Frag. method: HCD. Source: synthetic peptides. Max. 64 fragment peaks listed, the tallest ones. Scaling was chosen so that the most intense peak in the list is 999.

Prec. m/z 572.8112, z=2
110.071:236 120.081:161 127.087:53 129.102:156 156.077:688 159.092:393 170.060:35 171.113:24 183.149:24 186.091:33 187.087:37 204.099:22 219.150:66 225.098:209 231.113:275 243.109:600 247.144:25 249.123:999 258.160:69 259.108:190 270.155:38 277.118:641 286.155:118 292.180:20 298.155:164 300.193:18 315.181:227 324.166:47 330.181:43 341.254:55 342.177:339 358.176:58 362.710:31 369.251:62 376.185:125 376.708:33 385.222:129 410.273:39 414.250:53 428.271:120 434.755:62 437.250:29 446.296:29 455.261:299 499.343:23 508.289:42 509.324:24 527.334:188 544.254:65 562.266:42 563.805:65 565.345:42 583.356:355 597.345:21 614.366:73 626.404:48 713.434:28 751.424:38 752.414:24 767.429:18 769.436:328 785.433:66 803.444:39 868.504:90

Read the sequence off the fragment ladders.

The precursor m/z of 572.8112 at charge 2+ translates to a neutral mass of 1143.608 Da.

Stepping through the y ions from the C-terminus, beginning from water plus a proton (19.018):
y1 156.077: +137.059 = H
y2 243.109: +87.032 = S
y3 342.177: +99.068 = V
y4 455.261: +113.084 = L/I
y5 583.356: +128.095 = K
y6 769.436: +186.080 = W
y7 868.504: +99.068 = V
Whole peptide (MH+) minus the last y ion: 276.11 = a gap that could be E + F

Series: b; read from: N-terminus; start: a proton (1.007):
b2 277.118: +276.111 = a gap that could be E + F
b3 376.185: +99.067 = V
b4 562.266: +186.081 = W
b6 803.444: +241.178 = a gap that could be K + L/I
Final b -> MH+ less water: 323.16 = residues left unassigned

These singly charged ions give only part of the sequence: <276.111>VWKLVSH. Any L could be I.

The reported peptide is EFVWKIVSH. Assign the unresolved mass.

- EF: calculated 276.111, observed 276.111
Whole peptide: calculated 1143.608 Da, measured 1143.608.

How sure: almost certain
Peak assignments: 156.077 y(1); 243.109 y(2); 342.177 y(3); 455.261 y(4); 583.356 y(5); 292.180 y(5)^2; 769.436 y(6); 385.222 y(6)^2; 868.504 y(7); 434.755 y(7)^2; 508.289 y(8)^2; 277.118 b(2); 376.185 b(3); 562.266 b(4); 803.444 b(6); 225.098 y(2)-H2O; 324.166 y(3)-H2O; 437.250 y(4)-H2O; 565.345 y(5)-H2O; 751.424 y(6)-H2O; 752.414 y(6)-NH3; 376.708 y(6)-NH3^2; 259.108 b(2)-H2O; 358.176 b(3)-H2O; 544.254 b(4)-H2O; 785.433 b(6)-H2O; 249.123 a(2); 563.805 prec-H2O^2; 219.150 int FV-CO; 247.144 int FV; 258.160 int VW-CO; 286.155 int VW; 300.193 int IVS; 315.181 int WK; 341.254 int KIV; 414.250 int VWK; 527.334 int VWKI; 110.071 Imm-H; 120.081 Imm-F; 159.092 Imm-W